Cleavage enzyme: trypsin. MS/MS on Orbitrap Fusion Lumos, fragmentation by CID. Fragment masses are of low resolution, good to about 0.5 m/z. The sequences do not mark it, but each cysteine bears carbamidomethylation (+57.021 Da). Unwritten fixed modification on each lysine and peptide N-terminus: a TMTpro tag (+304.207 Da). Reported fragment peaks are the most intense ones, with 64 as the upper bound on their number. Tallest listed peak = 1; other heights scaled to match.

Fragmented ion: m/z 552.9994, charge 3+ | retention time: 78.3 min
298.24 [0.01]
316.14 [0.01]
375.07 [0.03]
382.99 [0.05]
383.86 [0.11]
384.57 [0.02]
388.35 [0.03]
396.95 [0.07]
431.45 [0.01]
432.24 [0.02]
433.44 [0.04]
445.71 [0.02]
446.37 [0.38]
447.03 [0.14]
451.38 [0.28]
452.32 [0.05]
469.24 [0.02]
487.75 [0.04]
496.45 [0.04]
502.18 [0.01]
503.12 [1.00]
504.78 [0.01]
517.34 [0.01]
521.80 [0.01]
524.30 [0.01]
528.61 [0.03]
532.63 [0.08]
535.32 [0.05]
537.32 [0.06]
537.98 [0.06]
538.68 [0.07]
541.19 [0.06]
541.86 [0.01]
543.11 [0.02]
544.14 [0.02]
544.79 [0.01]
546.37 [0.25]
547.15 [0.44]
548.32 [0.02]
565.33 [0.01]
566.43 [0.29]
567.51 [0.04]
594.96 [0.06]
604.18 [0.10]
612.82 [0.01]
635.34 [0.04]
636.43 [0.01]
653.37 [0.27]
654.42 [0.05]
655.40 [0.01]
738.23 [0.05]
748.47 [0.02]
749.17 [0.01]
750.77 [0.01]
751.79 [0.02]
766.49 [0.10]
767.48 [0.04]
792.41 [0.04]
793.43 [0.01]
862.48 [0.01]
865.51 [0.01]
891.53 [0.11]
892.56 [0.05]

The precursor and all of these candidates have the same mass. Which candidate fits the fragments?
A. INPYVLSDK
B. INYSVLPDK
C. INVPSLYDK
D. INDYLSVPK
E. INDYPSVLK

A
Matches among the b and y ions: 10 for A, 4 for B, 3 for C, 3 for D and 3 for E.

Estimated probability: 99%
Peak identities: 503.12 [b6^2+], 547.15 [precursor-H2O^3+], 446.37 [b5^2+], 566.43 [y2], 451.38 [y1], 653.37 [y3], 546.37 [b7^2+], 383.86 [y4^2+], 891.53 [b5], 604.18 [b8^2+], 766.49 [y4], 396.95 [b4^2+], 537.32 [b7-H2O^2+], 654.42 [y3 13C], 452.32 [y1 13C], 892.56 [b5 13C], 567.51 [y2 13C], 792.41 [b4], 767.48 [y4 13C], 748.47 [y4-H2O], 793.43 [b4 13C]